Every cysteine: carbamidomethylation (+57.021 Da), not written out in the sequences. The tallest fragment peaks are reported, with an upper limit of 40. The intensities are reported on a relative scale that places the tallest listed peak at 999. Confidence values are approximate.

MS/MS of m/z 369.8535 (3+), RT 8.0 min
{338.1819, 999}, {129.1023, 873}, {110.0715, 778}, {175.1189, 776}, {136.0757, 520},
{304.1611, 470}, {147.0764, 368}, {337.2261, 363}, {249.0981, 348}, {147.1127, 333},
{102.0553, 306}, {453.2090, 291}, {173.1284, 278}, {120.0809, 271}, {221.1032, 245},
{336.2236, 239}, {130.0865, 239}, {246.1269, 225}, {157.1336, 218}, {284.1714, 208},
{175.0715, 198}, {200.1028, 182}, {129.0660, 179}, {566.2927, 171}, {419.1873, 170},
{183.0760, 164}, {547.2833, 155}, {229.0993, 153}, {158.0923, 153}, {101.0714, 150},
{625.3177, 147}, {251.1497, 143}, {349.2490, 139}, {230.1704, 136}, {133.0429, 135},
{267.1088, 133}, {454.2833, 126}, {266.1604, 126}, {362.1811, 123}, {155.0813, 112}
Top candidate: CLSSLKDER
Est. probability: 99%
Could also be: nothing close
Formula: C44H78N14O17S
Theoretical neutral mass: 1106.5390 Da
Mass error: -0.3 ppm
Matched intensity: 21%
Backbone bonds with an ion: 4 of 8
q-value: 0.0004
Protein match: 6-phosphogluconate dehydrogenase, decarboxylating (PGD, P52209)
Protein positions: 289-297
Taxon: Homo sapiens
Order not shown by the fragments: C1-L5
Fragment ions:
102.0553,E immonium
133.0429,a1
158.0923,y1-NH3
175.1189,y1
246.1269,a2
304.1611,y2
419.1873,y3
547.2833,y4

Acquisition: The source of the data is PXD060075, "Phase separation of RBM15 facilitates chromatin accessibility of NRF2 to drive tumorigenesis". The material is from Homo sapiens. Sample details: extract: immunoprecipitate, in-gel digest. Digestion: trypsin. Which instrument and fragmentation? Q Exactive and HCD.